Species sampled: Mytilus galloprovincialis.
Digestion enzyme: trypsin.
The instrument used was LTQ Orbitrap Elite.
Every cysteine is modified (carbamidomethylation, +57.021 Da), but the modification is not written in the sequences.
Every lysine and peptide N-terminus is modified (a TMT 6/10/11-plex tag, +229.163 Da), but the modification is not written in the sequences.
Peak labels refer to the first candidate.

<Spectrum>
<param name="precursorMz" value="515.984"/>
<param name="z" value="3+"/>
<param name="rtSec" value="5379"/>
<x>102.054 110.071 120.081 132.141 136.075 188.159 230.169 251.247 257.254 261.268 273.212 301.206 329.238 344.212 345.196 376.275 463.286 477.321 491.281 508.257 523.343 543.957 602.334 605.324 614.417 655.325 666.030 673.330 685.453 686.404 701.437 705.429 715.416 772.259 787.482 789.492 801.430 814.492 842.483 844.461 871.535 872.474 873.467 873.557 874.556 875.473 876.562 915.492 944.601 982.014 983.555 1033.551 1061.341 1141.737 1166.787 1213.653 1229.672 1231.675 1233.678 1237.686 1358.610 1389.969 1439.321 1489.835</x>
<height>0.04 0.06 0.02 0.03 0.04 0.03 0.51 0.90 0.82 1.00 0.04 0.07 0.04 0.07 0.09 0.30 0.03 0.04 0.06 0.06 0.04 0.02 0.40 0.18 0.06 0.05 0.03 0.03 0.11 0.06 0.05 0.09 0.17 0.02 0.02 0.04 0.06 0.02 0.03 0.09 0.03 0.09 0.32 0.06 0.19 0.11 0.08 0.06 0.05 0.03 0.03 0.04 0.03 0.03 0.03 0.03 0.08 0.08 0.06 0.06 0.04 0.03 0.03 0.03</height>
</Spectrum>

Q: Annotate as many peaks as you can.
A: imm E at 102.054 | tag ion at 230.169 | a1 at 273.212 | b1 at 301.206 | y1 at 376.275 | b4 at 602.334 | y3-NH3 at 614.417 | y4-NH3 at 685.453 | b5 at 715.416 | y5-NH3 at 814.492 | b6 at 844.461 | b7 at 915.492 | y6 at 944.601

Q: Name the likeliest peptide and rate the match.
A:
- AVSDLEAVRK: 99%